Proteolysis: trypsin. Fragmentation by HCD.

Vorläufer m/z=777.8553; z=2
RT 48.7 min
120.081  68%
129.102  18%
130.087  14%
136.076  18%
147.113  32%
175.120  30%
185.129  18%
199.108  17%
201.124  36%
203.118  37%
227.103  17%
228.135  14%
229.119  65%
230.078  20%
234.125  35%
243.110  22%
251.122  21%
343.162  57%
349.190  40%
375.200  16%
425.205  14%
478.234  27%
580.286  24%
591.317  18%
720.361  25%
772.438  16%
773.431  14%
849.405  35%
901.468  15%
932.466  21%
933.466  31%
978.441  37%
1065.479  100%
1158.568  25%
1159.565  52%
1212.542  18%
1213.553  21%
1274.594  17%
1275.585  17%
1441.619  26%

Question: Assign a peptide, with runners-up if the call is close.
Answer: IDNFSEEELEAMK (99%)

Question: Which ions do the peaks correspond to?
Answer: 147.113 (y1); 349.190 (y3); 478.234 (y4); 591.317 (y5); 720.361 (y6); 849.405 (y7); 425.205 (y7^2); 978.441 (y8); 1065.479 (y9); 1212.542 (y10); 1441.619 (y12); 229.119 (b2); 343.162 (b3); 129.102 (y1-18); 130.087 (y1-17); 201.124 (a2); 230.078 (internal DN); 120.081 (immonium F); 1213.553 (y10+i)

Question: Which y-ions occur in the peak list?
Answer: y1, y3, y4, y5, y6, y7, y8, y9, y10 and y12.

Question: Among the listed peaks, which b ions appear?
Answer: b2 and b3.